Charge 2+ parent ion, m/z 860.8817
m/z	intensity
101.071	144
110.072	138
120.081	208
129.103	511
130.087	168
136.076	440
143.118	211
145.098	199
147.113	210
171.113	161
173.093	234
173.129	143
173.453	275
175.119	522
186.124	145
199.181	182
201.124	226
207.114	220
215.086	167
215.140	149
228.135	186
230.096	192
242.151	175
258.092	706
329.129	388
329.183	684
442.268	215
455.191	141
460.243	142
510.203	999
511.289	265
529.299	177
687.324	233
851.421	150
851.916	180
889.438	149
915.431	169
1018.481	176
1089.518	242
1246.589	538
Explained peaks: 175.119 is y1 +R | 889.438 is y7 | 1018.481 is y8 +E | 1089.518 is y9 +A | 173.093 is b2 +TA | 145.098 is a2 | 101.071 is Q immonium | 110.072 is H immonium | 120.081 is F immonium
Suggested sequence: TATDDQAEDMHAFIR
Probability correct: 90%
Molecular formula: C71H109N21O27S | Matched intensity: 19% | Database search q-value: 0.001 | Order taken from the database: T1-A2, T3-Q6, D9-I14

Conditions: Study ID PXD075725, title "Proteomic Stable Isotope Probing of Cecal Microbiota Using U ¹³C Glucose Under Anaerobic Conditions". The sample: organism: mouse cecal microbiota; treatment: 100% U-13C glucose labelling; medium: deoxygenated M9 medium with 0.3 g/L sodium thioglycolate; setting: anaerobic incubation. Protein cleavage by trypsin. For these measurements the instrument was Orbitrap Fusion Lumos and fragmentation was done by HCD.